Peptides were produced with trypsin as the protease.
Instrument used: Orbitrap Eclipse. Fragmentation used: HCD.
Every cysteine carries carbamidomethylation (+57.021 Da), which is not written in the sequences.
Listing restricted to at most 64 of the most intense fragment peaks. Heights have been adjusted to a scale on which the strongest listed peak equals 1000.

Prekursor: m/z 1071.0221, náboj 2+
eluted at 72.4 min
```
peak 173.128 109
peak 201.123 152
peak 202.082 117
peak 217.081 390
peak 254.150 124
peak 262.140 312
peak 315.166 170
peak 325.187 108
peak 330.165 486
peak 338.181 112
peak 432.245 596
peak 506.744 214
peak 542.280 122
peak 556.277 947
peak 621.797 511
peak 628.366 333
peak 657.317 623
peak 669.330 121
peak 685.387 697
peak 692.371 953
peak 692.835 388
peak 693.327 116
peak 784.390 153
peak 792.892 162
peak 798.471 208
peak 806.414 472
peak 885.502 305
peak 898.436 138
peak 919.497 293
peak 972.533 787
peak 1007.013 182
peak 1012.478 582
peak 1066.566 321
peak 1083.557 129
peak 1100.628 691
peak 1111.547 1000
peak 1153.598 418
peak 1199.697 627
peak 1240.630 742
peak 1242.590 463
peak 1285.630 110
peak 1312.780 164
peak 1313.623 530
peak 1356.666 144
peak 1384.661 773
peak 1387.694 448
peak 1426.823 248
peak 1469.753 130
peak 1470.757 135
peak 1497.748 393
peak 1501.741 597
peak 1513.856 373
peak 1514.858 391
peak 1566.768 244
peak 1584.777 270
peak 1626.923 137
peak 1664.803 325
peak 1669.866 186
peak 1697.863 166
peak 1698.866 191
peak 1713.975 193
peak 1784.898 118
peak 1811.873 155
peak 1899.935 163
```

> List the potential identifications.
SEIFYNFSSFLNPGSIYR (99%)

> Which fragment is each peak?
692.371 is y6 | 1240.630 is y11 | 1501.741 is y13 | 330.165 is b3 | 806.414 is y7 | 1387.694 is y12 | 1153.598 is y10 | 217.081 is b2 | 1664.803 is y14 | 1066.566 is y9 | 919.497 is y8 | 1811.873 is y15 | 338.181 is y2 | 325.187 is internal-LNP

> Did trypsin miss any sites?
The peptide contains none.